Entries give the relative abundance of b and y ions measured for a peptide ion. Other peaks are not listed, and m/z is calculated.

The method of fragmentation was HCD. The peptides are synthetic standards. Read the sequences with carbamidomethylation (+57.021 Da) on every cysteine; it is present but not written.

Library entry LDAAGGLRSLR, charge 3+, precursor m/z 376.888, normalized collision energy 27
508.2858:10000 y10++
450.7723:9399 y9++
415.2538:1600 y8++
229.1183:1000 b2
379.7352:900 y7++
175.1190:500 y1
300.1554:100 b3
375.2350:100 y3

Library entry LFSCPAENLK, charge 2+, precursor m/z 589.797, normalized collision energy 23
671.3723:10000 y6
918.4349:8101 y8
261.1598:3701 b2
831.4029:2200 y7
533.2553:1899 y9++
508.2224:1100 b4
348.1918:1000 b3
1065.5034:800 y9
416.2051:600 y7++
147.1128:400 y1
459.7211:400 y8++
374.2398:300 y3
574.3195:200 y5
805.3549:200 b7
260.1969:100 y2
336.1898:100 y6++
503.2824:100 y4

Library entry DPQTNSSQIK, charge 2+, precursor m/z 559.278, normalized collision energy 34
777.4101:10000 y7
147.1128:7700 y1
501.7644:5801 y9++
676.3624:4600 y6
562.3195:3799 y5
213.0870:3701 b2
905.4687:2700 y8
260.1969:2500 y2
341.1456:2000 b3
475.2875:1600 y4
442.1932:1000 b4
388.2554:900 y3

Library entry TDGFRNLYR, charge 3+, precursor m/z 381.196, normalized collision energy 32
463.2538:10000 y7++
520.7672:3601 y8++
175.1190:3000 y1
565.3093:1600 y4
338.1823:1400 y2
217.0819:600 b2
361.2088:600 y5++
434.7430:600 y6++
451.2664:600 y3

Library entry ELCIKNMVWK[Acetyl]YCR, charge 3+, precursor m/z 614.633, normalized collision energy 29
854.3978:10000 y5
668.3185:4399 y4
498.2129:3999 y3
800.3833:2000 y11++
427.7025:1899 y5++
889.4270:1400 b7
953.4662:900 y6
335.1496:700 y2
663.8259:700 y9++
758.3865:700 b6
175.1190:600 y1
243.1339:600 b2
720.3679:600 y10++
988.4954:600 b8
403.1646:300 b3
249.6101:200 y3++
334.6629:200 y4++
516.2487:200 b4
1084.5067:200 y7

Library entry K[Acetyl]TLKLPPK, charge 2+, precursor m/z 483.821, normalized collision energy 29
341.2183:10000 y3
244.1656:6401 y2
626.4236:6201 b5
362.2418:3601 b6++
695.4814:3301 y6
723.4763:2800 b6
272.1605:1899 b2
147.1128:1600 y1
513.3395:1600 b4
796.5291:1600 y7
348.2444:1400 y6++
454.3024:1400 y4
385.2445:1300 b3
582.3973:900 y5
410.7682:700 b7++
820.5291:200 b7

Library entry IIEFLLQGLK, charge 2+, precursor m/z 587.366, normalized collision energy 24
947.5560:10000 y8
227.1754:3701 b2
818.5134:2600 y7
558.3610:1100 y5
671.4450:1000 y6
1060.6401:1000 y9
356.2180:900 b3
317.2183:700 y3
445.2769:600 y4
503.2864:600 b4
147.1128:500 y1
616.3705:500 b5
530.8237:400 y9++
474.2816:200 y8++
729.4545:200 b6
914.5346:200 b8
1027.6187:200 b9
260.1969:100 y2
857.5131:100 b7

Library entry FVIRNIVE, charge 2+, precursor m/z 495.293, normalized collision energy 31
743.4563:10000 b6
630.3722:4199 b5
148.0604:2300 y1
842.5247:2300 b7
247.1441:700 b2
315.6897:500 b5++
247.1288:400 y2
516.3293:400 b4
372.2318:200 b6++

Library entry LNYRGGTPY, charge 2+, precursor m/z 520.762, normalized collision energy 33
279.1339:10000 y2
762.3893:7202 b7
813.3890:2200 y7
927.4319:1899 y8
182.0812:1000 y1
228.1343:900 b2
547.2987:500 b4
650.3256:500 y6
661.3416:500 b6
430.2247:200 b8++
604.3202:200 b5
380.1816:100 y3

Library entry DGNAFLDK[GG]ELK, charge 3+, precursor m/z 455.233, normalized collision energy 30
746.4043:10000 y5
147.1128:7700 y1
859.4883:6099 y6
260.1969:4900 y2
358.1357:4399 b4
287.0986:3401 b3
631.3774:3401 y4
173.0557:2600 b2
430.2478:2000 y6++
389.2395:1801 y3
1006.5568:1801 y7
503.7820:1600 y7++
539.3006:1200 y8++
373.7058:1100 y5++
505.2041:1000 b5

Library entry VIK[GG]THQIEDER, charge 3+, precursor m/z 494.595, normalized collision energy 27
635.3127:10000 y9++
691.8548:3201 y10++
304.1616:3000 y2
514.2438:1400 y8++
213.1598:1100 b2
548.2311:800 y4
661.3151:800 y5
463.7200:600 y7++
589.8118:500 b9++
411.2350:400 b6++
789.3737:400 y6
175.1190:300 y1
419.1885:300 y3
455.2976:300 b3
926.4326:300 y7
693.4042:200 b5
1027.4803:200 y8
395.1905:100 y6++
467.7771:100 b7++